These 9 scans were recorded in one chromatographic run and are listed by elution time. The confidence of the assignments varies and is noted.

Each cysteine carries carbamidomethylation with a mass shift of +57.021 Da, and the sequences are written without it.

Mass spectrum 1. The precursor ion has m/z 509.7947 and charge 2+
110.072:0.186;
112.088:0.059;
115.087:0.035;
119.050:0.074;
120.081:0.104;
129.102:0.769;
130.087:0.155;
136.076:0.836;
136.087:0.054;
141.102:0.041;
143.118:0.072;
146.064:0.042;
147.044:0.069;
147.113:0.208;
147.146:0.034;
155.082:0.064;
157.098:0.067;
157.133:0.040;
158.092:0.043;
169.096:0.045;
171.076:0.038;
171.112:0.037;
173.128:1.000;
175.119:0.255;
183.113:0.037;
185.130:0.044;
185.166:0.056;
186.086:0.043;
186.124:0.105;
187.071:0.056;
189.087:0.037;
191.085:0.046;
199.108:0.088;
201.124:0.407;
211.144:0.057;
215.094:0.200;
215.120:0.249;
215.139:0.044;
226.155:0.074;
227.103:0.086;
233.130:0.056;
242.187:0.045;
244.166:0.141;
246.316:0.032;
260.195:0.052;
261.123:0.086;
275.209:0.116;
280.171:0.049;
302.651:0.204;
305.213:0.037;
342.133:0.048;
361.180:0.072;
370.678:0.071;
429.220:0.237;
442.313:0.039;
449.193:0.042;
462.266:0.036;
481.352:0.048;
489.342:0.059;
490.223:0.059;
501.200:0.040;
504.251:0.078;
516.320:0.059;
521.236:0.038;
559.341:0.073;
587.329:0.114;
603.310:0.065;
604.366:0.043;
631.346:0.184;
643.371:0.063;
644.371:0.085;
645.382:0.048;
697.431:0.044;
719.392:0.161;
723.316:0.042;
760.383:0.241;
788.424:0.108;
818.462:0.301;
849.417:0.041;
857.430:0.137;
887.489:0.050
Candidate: SLVDDTLKK - 95%
Peaks accounted for: 129.102: y1-H2O, 130.087: y1-NH3, 147.113: y1, 173.128: a2, 183.113: b2-H2O, 201.124: b2, 275.209: y2, 489.342: y4, 604.366: y5, 719.392: y6, 818.462: y7

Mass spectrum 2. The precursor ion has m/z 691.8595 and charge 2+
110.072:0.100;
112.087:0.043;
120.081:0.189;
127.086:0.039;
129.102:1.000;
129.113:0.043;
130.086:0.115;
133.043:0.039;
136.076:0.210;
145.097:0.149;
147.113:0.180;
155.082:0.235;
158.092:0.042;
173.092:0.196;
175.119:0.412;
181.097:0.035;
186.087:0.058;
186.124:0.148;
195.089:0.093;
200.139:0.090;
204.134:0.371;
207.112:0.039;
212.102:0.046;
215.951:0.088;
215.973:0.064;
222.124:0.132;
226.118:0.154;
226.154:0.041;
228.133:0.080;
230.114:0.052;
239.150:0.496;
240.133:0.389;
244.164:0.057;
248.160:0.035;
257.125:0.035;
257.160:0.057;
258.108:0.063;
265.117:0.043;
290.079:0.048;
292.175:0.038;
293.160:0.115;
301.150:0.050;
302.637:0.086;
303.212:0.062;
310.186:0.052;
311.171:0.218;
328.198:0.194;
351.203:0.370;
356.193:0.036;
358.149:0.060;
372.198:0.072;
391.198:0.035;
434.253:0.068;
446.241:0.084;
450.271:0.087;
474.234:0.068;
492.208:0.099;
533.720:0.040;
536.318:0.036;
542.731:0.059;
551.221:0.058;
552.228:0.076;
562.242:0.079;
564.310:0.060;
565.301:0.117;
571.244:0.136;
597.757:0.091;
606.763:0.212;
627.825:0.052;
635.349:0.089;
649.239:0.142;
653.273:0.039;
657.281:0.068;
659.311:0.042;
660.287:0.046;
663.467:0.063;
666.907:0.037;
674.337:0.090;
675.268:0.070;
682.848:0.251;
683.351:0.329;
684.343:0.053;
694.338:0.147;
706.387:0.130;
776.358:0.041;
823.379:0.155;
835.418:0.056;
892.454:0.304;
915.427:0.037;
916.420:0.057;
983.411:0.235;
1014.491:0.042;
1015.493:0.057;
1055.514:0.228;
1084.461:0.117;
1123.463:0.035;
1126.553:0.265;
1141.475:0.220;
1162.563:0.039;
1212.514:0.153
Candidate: not identified

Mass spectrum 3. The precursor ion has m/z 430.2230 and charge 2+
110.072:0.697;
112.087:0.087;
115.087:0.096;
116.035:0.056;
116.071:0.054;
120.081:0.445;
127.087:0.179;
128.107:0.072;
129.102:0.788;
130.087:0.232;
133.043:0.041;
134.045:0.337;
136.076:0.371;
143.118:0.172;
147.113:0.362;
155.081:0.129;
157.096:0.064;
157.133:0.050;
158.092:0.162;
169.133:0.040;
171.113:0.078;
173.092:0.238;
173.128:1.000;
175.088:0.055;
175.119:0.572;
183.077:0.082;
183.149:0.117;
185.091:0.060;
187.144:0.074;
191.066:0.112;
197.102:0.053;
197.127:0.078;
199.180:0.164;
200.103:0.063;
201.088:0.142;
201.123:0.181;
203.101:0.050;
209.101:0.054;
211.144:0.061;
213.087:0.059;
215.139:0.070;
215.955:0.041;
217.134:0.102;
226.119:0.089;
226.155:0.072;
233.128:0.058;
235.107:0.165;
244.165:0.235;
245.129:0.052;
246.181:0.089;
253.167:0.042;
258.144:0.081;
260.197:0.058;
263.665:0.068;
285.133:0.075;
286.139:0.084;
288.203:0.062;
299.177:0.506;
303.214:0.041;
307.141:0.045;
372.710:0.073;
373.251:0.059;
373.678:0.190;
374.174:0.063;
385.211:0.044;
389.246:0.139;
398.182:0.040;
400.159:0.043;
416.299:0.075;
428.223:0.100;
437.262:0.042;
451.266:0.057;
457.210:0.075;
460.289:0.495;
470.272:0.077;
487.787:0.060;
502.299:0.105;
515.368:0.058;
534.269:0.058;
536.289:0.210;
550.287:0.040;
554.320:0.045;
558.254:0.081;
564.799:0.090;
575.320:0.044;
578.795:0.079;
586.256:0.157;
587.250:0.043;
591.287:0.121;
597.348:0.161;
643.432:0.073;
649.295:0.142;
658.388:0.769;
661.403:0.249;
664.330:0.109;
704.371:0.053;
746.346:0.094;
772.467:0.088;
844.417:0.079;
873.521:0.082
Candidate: LPDLNCK - 75%
Peaks accounted for: 129.102: y1-H2O, 130.087: y1-NH3, 133.043: imm(C(cam)), 147.113: y1, 183.149: a2, 211.144: b2, 307.141: y2, 373.678: y6(2+), 534.269: y4, 649.295: y5, 746.346: y6

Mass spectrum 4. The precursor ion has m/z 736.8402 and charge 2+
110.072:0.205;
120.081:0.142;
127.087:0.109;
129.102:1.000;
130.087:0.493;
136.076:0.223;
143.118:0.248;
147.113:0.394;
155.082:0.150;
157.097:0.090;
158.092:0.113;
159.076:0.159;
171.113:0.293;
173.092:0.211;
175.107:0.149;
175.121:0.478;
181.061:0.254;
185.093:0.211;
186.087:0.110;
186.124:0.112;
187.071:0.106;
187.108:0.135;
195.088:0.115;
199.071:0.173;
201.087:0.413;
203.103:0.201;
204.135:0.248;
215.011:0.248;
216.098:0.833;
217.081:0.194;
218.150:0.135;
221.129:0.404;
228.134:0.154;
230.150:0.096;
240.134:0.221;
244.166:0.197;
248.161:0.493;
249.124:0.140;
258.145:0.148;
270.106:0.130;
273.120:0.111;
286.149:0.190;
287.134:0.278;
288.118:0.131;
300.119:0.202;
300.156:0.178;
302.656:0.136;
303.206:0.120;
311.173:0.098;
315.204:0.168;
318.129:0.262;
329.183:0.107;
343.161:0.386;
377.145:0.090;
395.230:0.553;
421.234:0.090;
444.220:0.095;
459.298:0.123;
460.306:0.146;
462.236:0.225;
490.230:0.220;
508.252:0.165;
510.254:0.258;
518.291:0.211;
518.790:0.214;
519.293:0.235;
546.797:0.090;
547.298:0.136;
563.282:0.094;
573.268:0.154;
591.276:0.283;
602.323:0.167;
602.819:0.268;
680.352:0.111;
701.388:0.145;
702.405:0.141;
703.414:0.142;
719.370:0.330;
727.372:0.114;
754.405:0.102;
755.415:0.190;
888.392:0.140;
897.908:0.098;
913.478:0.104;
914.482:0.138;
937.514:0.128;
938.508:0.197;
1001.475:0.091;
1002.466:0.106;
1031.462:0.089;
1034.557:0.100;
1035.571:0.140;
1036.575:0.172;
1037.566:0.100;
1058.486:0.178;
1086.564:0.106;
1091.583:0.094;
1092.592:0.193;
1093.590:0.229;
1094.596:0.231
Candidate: none found

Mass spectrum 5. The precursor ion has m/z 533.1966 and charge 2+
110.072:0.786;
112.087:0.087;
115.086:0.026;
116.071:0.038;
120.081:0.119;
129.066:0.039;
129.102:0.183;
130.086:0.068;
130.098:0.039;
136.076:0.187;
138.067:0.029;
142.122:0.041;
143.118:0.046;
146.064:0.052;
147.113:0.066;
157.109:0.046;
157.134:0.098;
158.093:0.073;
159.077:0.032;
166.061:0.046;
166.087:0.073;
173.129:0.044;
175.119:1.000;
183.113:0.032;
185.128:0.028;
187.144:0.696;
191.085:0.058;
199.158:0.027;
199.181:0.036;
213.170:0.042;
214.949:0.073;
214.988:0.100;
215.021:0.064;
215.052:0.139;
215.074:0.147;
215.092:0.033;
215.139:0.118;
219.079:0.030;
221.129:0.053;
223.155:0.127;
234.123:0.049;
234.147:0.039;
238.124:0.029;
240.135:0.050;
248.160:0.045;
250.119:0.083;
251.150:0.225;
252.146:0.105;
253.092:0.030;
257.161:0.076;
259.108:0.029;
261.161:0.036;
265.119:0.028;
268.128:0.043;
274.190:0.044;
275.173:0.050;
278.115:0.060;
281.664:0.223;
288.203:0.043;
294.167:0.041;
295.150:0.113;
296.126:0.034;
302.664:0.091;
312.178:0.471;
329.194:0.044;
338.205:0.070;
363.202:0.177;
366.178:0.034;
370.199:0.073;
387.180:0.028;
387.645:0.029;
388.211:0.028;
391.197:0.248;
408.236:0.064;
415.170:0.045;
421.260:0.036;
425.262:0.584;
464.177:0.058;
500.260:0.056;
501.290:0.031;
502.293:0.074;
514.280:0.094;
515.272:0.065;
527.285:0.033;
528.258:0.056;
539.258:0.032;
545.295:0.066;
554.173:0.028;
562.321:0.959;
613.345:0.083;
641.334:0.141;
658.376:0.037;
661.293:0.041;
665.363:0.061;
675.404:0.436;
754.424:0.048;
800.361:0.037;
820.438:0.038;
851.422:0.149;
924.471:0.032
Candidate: none found

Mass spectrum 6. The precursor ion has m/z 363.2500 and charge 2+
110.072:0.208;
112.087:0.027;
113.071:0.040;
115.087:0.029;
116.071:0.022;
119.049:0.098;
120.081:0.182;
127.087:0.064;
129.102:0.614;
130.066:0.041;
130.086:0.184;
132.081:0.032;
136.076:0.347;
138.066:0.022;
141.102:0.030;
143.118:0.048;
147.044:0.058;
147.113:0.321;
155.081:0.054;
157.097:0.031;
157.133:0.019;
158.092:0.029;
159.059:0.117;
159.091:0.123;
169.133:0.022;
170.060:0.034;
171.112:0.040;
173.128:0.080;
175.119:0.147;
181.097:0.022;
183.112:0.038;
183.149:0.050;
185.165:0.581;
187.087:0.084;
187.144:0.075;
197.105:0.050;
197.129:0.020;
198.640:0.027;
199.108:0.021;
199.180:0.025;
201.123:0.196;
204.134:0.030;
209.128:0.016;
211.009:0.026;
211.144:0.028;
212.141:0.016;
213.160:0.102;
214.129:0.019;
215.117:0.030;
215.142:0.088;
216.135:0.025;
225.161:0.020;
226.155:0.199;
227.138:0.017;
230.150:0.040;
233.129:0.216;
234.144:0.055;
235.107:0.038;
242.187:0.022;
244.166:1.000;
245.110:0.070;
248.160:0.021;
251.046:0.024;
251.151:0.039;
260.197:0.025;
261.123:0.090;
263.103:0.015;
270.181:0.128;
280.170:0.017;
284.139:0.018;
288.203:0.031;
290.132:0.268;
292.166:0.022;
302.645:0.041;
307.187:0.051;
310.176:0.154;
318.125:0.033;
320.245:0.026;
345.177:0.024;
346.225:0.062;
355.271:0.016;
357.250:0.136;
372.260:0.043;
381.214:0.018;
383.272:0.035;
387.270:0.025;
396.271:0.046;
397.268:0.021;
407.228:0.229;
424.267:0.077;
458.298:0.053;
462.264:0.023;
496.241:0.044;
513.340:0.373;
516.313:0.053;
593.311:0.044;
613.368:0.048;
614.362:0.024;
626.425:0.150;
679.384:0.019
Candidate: VLGVLPK - 45%; or VIGVIPK - 45%
These differ only by I and L, which have the same mass.
Peaks accounted for for the first candidate: 129.102: y1-H2O, 130.086: y1-NH3, 147.113: y1, 185.165: a2, 213.160: b2, 226.155: y2-H2O, 227.138: y2-NH3, 242.187: a3, 244.166: y2, 270.181: b3, 357.250: y3, 513.340: y5, 626.425: y6

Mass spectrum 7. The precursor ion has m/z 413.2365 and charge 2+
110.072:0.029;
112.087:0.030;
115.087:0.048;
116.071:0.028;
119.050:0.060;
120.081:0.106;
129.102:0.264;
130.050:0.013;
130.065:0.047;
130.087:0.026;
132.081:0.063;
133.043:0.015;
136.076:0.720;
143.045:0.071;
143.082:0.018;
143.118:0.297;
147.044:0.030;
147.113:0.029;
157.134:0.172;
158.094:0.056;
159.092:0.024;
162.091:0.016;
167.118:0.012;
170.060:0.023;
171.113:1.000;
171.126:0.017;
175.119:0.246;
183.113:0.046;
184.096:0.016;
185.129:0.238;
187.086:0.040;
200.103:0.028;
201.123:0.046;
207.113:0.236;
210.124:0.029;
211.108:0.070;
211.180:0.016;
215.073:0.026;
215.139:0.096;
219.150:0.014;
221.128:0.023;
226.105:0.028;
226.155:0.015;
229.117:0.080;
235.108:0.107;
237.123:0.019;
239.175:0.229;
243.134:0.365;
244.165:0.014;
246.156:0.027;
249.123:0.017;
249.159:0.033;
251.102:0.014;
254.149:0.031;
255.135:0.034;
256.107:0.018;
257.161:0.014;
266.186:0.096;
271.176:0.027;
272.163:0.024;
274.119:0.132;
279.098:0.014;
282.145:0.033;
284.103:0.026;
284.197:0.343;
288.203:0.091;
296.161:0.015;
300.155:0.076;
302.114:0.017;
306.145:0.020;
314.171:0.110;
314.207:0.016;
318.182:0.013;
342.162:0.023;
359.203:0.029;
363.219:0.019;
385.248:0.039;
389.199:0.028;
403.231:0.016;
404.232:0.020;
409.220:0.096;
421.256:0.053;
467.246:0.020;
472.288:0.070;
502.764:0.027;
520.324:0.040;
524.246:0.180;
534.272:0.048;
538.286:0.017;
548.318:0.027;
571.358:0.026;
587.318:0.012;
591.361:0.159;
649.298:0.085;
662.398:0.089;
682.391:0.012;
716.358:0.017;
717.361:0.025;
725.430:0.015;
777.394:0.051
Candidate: YAAVFVR - 80%
Peaks accounted for: 112.087: imm(R-NH3), 120.081: imm(F), 136.076: imm(Y), 158.094: y1-NH3, 175.119: y1, 207.113: a2, 235.108: b2, 257.161: y2-NH3, 306.145: b3, 318.182: int. AVF, 404.232: precursor-H2O(2+), 421.256: y3, 520.324: y4, 534.272: b5-H2O, 591.361: y5, 662.398: y6
Likely co-fragmented peptide: IYLKEDLPSR (3+, m/z 411.90): 359.203: y3, 472.288: y4, 587.318: y5, 716.358: y6

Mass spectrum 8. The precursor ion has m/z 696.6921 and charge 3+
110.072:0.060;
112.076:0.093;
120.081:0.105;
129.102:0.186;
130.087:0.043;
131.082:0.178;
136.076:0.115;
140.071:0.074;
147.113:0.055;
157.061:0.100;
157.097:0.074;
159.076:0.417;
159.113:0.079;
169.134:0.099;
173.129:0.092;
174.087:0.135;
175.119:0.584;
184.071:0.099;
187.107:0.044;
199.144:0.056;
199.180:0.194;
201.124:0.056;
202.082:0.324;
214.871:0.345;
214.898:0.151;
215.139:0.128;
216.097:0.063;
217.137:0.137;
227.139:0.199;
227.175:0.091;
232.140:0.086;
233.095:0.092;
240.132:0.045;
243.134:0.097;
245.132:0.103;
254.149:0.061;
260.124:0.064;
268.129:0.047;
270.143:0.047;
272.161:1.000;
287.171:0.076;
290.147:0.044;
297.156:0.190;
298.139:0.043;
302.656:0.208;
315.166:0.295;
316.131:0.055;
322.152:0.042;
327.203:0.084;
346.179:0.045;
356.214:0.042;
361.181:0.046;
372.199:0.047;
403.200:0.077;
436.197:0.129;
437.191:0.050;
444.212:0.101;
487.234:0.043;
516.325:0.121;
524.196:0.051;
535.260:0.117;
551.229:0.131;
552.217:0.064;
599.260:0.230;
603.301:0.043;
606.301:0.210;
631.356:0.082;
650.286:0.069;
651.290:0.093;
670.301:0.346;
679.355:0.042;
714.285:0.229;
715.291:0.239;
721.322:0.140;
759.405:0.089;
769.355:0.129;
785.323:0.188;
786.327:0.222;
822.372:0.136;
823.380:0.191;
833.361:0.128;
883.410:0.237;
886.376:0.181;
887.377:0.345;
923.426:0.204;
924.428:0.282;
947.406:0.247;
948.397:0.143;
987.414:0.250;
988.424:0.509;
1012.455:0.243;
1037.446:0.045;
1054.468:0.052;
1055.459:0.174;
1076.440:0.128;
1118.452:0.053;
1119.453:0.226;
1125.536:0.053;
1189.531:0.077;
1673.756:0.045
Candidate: no confident match

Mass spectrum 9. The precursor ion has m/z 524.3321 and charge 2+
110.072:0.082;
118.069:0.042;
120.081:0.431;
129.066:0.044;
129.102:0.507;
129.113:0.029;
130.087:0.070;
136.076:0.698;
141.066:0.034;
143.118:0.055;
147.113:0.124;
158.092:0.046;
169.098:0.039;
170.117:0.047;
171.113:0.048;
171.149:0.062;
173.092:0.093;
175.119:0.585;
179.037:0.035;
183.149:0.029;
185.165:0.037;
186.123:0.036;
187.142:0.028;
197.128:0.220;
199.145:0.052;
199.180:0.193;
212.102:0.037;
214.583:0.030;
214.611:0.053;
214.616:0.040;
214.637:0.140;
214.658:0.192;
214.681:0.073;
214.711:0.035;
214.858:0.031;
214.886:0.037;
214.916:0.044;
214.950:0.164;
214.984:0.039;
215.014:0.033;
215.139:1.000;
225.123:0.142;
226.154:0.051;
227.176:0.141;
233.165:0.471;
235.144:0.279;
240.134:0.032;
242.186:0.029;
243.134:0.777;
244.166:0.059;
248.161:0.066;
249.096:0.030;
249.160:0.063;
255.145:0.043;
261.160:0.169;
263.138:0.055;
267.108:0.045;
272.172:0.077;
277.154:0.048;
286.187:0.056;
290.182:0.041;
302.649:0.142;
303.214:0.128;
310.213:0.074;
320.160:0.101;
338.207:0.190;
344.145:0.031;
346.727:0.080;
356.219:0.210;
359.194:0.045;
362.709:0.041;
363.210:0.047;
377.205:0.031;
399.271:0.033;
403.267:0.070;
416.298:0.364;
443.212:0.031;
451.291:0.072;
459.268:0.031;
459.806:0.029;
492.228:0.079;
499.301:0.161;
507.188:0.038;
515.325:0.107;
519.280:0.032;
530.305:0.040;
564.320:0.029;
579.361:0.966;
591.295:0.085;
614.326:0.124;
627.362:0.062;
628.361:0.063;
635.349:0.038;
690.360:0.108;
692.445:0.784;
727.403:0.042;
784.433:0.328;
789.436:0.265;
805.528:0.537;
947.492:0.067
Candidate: ELLLYIKR - 98%
Peaks accounted for: 129.113: imm(R), 136.076: imm(Y), 158.092: y1-NH3, 175.119: y1, 199.180: int. LL-CO, 215.139: a2, 225.123: b2-H2O, 227.176: int. LL, 242.186: int. IK, 243.134: b2, 249.160: int. LY-CO, 277.154: int. LY, 286.187: y2-NH3, 290.182: y4(2+), 303.214: y2, 338.207: b3-H2O, 346.727: y5(2+), 356.219: b3, 399.271: y3-NH3, 403.267: y6(2+), 416.298: y3, 451.291: b4-H2O, 459.806: y7(2+), 515.325: precursor-H2O(2+), 579.361: y4, 692.445: y5, 805.528: y6

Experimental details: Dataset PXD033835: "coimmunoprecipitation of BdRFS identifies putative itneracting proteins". The specimen is from Brachypodium distachyon. The sample: material: leaf; health: healthy; extract: co-immunoprecipitation eluate, in-gel trypsin digest. Digestion protease: trypsin. Instrument: Q Exactive HF (fragmentation by HCD).